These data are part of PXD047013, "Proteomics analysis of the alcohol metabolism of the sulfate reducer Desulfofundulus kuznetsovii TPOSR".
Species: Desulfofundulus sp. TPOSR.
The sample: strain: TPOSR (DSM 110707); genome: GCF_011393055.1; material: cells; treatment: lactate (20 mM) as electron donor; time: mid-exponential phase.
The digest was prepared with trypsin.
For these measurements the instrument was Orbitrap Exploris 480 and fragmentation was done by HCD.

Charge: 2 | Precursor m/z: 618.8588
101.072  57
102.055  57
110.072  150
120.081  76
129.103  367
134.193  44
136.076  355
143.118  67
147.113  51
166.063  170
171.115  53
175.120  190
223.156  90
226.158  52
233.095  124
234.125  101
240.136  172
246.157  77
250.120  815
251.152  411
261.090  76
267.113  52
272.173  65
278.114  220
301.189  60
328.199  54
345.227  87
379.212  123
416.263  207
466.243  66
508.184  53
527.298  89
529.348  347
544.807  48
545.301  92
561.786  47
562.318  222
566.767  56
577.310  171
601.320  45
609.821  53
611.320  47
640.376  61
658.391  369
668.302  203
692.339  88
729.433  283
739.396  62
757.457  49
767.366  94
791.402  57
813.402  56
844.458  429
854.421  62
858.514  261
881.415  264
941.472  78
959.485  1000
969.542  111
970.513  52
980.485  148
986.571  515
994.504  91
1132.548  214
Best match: LHQTVIGLEAR, probability 99%
Modifications: none
Formula: C54H93N17O16
Intensity explained: 29%
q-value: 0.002
Observed mass: 1235.703 Da
Termini: one end was not made by the enzyme
Order not shown by the fragments: G7-E9
Fragment assignments:
mz,ion
101.07,imm. Q
102.06,imm. E
110.07,imm. H
175.12,y1
223.16,a2
246.16,y2
251.15,b2
379.21,b3
466.24,internal-HQTV
527.30,y5-18
545.30,y5
562.32,y10^2+
640.38,y6-18
658.39,y6
757.46,y7
858.51,y8
969.54,y9-17
986.57,y9